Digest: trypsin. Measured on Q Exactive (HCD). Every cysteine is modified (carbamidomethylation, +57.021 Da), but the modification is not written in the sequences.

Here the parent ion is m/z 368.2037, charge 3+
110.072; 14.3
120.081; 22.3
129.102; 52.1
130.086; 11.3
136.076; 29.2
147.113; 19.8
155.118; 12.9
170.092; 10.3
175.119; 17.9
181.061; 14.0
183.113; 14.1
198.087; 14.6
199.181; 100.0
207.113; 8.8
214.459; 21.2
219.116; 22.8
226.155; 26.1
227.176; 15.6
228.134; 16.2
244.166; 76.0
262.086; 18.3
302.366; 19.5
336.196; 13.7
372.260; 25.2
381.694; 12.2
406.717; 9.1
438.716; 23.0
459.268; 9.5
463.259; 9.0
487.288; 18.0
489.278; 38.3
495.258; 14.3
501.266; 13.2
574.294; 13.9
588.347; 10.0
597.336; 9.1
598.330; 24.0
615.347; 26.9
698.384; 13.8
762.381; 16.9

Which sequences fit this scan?
LLNM(+15.99)QDKPK
Confidence: confident

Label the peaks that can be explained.
147.113 = y1, 244.166 = y2, 372.260 = y3, 487.288 = y4, 615.347 = y5, 762.381 = y6, 381.694 = y6++, 438.716 = y7++, 495.258 = y8++, 227.176 = b2, 129.102 = y1-H2O, 130.086 = y1-NH3, 226.155 = y2-H2O, 597.336 = y5-H2O, 698.384 = y6-CH4SO, 406.717 = y7-CH4SO++, 463.259 = y8-CH4SO++, 199.181 = a2, 228.134 = internal LN, 262.086 = internal NM(+15.99)

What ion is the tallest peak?
That peak, m/z 199.181, is a2: the first 2 residues (LL), charge 1+, minus CO.